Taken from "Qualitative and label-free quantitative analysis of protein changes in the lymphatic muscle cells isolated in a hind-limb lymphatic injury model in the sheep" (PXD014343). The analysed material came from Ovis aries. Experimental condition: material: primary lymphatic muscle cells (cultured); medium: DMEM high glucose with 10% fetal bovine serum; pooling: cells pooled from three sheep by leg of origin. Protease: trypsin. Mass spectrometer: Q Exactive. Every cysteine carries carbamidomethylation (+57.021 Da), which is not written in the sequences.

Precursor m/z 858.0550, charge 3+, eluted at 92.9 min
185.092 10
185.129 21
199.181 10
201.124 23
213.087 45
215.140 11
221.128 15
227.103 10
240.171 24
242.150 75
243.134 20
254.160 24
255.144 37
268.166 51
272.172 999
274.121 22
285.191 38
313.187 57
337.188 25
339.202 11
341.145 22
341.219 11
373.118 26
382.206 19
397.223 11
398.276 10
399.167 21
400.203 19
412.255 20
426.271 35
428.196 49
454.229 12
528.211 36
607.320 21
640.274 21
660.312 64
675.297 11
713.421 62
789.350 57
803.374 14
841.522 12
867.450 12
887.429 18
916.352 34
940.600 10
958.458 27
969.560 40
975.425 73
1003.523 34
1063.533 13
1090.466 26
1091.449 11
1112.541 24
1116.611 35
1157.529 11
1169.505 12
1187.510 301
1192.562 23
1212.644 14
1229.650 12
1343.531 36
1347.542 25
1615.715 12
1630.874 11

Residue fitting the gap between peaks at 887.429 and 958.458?
The interval measures 71.029 and matches alanine (A), residue mass 71.037.

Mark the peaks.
{"internal-PD-28": 185.092, "b2": 185.129, "internal-PD": 213.087, "b3": 242.150, "y2-18": 254.160, "y2-17": 255.144, "internal-PGL": 268.166, "y2": 272.172, "internal-LC": 274.121, "a4": 285.191, "b4": 313.187, "internal-APGL": 339.202, "internal-GALV": 341.219, "internal-CPD": 373.118, "a5": 398.276, "internal-PDW": 399.167, "b5": 426.271, "internal-PGLC": 428.196, "internal-PDWE": 528.211, "internal-PGLCPD": 640.274, "y5": 660.312, "y6": 789.350, "b9": 887.429, "b10": 958.458, "y7": 975.425, "y8": 1090.466, "b12": 1112.541, "y9-18": 1169.505, "y9": 1187.510, "y10": 1347.542}

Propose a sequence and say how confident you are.
1. ALGALVDSCAPGLCPDWESWDPR (very high)

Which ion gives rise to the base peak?
Ion y2 is the peak at m/z 272.172: the last 2 residues (PR), charge 1+.